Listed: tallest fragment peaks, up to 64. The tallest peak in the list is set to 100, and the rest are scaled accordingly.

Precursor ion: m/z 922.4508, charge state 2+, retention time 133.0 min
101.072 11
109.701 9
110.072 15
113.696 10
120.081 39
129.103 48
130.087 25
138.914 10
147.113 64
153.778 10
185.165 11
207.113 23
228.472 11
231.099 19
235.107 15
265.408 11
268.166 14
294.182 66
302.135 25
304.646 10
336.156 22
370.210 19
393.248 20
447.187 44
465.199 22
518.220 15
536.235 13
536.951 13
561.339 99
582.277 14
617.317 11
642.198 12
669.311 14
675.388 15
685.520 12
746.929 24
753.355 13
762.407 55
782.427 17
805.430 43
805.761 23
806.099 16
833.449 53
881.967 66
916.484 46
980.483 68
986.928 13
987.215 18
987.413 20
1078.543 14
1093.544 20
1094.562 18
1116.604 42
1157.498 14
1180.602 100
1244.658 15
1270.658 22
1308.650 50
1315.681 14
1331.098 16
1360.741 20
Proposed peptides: {"SFTEAQSLM(+15.99)ASNPAVFK": 0.99}
Molecular formula: C81H126N20O27S
Backbone bonds with an ion: 13 of 16
Protein: Urocanate hydratase (UROC1, Q96N76)
Organism: Homo sapiens
Neutral mass: 1842.887 Da
Peak annotations:
101.072 11 imm(Q)
109.701 9 ?
110.072 15 ?
113.696 10 ?
120.081 39 imm(F)
129.103 48 y1-H2O
130.087 25 y1-NH3
138.914 10 ?
147.113 64 y1
153.778 10 ?
185.165 11 ?
207.113 23 a2
228.472 11 ?
231.099 19 int(TE)
235.107 15 b2
265.408 11 ?
268.166 14 int(PAV)
294.182 66 y2
302.135 25 int(TEA)
304.646 10 ?
336.156 22 b3
370.210 19 ?
393.248 20 y3
447.187 44 b4-H2O
465.199 22 b4
518.220 15 b5-H2O
536.235 13 b5
536.951 13 ?
561.339 99 y5
582.277 14 ?
617.317 11 ?
642.198 12 ?
669.311 14 ?
675.388 15 y6
685.520 12 ?
746.929 24 ?
753.355 13 ?
762.407 55 y7
782.427 17 ?
805.430 43 ?
805.761 23 ?
806.099 16 ?
833.449 53 y8
881.967 66 ?
916.484 46 y9-CH4SO
980.483 68 y9
986.928 13 ?
987.215 18 ?
987.413 20 ?
1078.543 14 ?
1093.544 20 ?
1094.562 18 ?
1116.604 42 y11-CH4SO
1157.498 14 ?
1180.602 100 y11
1244.658 15 y12-CH4SO
1270.658 22 ?
1308.650 50 y12
1315.681 14 ?
1331.098 16 ?
1360.741 20 ?

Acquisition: This one is from Homo sapiens. Recorded for this sample: method: Q Exactive, LC-MS/MS. Fragmentation used: HCD.